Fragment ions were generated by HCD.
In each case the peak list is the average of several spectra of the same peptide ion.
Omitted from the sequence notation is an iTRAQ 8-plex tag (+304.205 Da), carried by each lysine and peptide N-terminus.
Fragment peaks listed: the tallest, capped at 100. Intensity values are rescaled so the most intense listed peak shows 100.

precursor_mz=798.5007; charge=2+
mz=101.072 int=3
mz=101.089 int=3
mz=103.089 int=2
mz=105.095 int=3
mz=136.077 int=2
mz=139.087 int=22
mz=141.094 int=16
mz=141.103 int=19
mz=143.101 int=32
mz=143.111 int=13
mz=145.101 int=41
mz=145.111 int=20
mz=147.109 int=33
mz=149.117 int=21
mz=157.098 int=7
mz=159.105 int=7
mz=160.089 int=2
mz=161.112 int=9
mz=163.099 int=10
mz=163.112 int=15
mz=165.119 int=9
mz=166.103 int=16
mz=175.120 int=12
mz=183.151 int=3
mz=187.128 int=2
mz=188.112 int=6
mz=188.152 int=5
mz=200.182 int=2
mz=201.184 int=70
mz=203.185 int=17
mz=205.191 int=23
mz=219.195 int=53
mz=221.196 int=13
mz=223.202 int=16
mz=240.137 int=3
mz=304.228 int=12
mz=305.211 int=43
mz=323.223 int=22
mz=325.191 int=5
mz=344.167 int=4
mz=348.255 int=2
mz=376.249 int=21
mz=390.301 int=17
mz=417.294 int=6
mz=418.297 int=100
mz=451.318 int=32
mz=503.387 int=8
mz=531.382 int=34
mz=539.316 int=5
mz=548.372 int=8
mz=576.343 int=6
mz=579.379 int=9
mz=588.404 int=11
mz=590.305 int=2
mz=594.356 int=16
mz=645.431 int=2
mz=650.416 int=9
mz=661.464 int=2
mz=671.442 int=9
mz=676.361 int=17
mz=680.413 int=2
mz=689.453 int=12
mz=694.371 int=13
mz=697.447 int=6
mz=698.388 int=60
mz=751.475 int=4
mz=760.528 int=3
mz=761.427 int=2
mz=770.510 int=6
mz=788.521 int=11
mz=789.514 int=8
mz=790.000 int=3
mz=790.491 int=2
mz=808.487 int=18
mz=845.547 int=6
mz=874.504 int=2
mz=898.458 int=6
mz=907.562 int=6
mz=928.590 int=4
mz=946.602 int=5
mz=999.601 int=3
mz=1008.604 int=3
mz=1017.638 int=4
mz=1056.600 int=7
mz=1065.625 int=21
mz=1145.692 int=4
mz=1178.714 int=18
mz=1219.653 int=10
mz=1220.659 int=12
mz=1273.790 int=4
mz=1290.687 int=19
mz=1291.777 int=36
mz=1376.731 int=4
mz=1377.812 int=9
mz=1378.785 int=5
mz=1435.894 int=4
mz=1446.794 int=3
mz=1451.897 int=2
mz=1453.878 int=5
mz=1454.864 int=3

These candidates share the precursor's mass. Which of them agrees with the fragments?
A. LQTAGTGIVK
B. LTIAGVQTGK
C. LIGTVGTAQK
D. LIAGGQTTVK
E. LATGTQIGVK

C (LIGTVGTAQK). Counting the matched b and y ions gives 4 for A, 5 for B, 18 for C, 6 for D and 4 for E.

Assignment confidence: 99%
Fragment matches: 418.297 [b(1)+], 305.211 [intact tag], 531.382 [b(2)+], 451.318 [y(1)+], 1065.625 [y(8)+], 808.487 [y(5)+], 1178.714 [y(9)+], 390.301 [a(1)+], 689.453 [b(4)+], 588.404 [b(3)+], 788.521 [b(5)+], 650.416 [y(3)+], 671.442 [b(4)-H2O+], 579.379 [y(2)+], 789.514 [p-H2O++], 503.387 [a(2)+], 845.547 [b(6)+], 907.562 [y(6)+], 770.510 [b(5)-H2O+], 946.602 [b(7)+], 1145.692 [b(9)+], 928.590 [b(7)-H2O+], 751.475 [y(4)+], 1017.638 [b(8)+], 101.072 [imm. Q], 790.000 [p-NH3++], 760.528 [a(5)+], 999.601 [b(8)-H2O+], 1008.604 [y(7)+], 790.491 [y(5)-H2O+], 661.464 [a(4)+]